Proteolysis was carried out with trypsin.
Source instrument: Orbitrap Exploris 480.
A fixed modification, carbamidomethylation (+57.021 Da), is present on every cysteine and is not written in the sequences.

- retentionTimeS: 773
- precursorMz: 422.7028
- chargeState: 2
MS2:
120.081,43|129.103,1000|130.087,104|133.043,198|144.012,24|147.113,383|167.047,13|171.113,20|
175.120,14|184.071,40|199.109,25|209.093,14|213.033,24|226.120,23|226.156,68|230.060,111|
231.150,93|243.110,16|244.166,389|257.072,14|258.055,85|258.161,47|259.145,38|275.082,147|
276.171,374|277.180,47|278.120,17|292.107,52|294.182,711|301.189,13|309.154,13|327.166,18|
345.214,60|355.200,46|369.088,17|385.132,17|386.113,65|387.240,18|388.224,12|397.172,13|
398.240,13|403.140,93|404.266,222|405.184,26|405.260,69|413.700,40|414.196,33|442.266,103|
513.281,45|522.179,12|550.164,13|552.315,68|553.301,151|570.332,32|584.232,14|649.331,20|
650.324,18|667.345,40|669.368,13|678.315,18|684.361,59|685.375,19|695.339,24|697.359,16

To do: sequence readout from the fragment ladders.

Charge 2+ and m/z 422.7028 put the neutral mass of the precursor at 843.391 Da.

Reading from the C-terminal end, the y series starts at water plus a proton (19.018):
y1 147.113: +128.095 = K
y2 244.166: +97.053 = P
y3 345.214: +101.048 = T
y4 442.266: +97.052 = P
y5 570.332: +128.066 = Q
From the final y ion to the whole peptide (MH+): 274.07 = possibly C(+57.02) + N

With a proton (1.007) as the starting point, the b ladder from the N-terminus reads:
b2 275.082: +274.075 = possibly C(+57.02) + N
b3 403.140: +128.058 = Q

From these steps alone: (274.075 Da)QPTPK.

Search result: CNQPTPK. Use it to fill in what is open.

C(cam)N weighs 274.074, for the gap of 274.075.
The whole peptide comes to 843.391 Da, against 843.391 measured.

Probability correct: 0.99
Peak annotations: 129.103 y1-H2O | 130.087 y1-NH3 | 133.043 a1 | 147.113 y1 | 226.156 y2-H2O | 244.166 y2 | 257.072 b2-H2O | 258.055 b2-NH3 | 275.082 b2 | 309.154 int(QPT-H2O) | 327.166 int(QPT) | 345.214 y3 | 385.132 b3-H2O | 386.113 b3-NH3 | 403.140 b3 | 413.700 prec-H2O++ | 442.266 y4 | 552.315 y5-H2O | 553.301 y5-NH3 | 570.332 y5 | 667.345 y6-NH3